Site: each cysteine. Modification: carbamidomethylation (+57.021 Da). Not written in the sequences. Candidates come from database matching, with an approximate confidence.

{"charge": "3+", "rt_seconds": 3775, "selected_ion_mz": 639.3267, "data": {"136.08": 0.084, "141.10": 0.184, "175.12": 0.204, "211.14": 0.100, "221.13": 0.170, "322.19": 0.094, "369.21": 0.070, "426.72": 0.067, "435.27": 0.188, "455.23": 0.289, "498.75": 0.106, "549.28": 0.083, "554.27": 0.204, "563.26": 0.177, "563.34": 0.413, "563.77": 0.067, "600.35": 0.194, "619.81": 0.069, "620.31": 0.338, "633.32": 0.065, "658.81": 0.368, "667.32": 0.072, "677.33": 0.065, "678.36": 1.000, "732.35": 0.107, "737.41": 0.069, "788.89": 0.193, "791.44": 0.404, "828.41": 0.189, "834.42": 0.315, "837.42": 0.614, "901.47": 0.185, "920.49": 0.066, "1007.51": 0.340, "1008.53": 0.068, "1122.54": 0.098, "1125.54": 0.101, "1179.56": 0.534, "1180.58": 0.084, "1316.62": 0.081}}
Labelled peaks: {"y_1": 175.12, "y_2": 322.19, "y_3": 435.27, "y_5": 678.36, "y_6": 791.44, "y_7": 920.49, "y_8": 1007.51, "y_9": 1122.54, "y_10": 1179.56, "y_11": 1316.62, "y_11^2+": 658.81, "y_12^2+": 732.35, "y_13^2+": 788.89, "y_14^2+": 837.42, "b_4": 600.35, "b_5": 737.41, "b_5^2+": 369.21, "b_7^2+": 455.23, "b_8^2+": 498.75, "b_9": 1125.54, "b_9^2+": 563.26, "b_10^2+": 619.81, "b_11^2+": 677.33, "y_14-18^2+": 828.41, "b_9-18^2+": 554.27, "precursor-18^3+": 633.32, "int(PL)": 211.14, "int(PLFHGD)": 667.32}
Match: K[+114.0429]PLFHGDSEIDQLFR - near certain
Elemental formula: C86H130N24O26
Precursor mass error: -0.3 ppm
Explained intensity: 75%
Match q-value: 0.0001
Measured neutral mass: 1914.958 Da

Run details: Biological source: Mus musculus. Sample details: material: macrophages; treatment: interleukin-4; extract: K-ε-GG ubiquitin remnant peptide enrichment. Proteins were proteolysed with trypsin. Spectra were acquired by HCD fragmentation; the instrument was Q Exactive.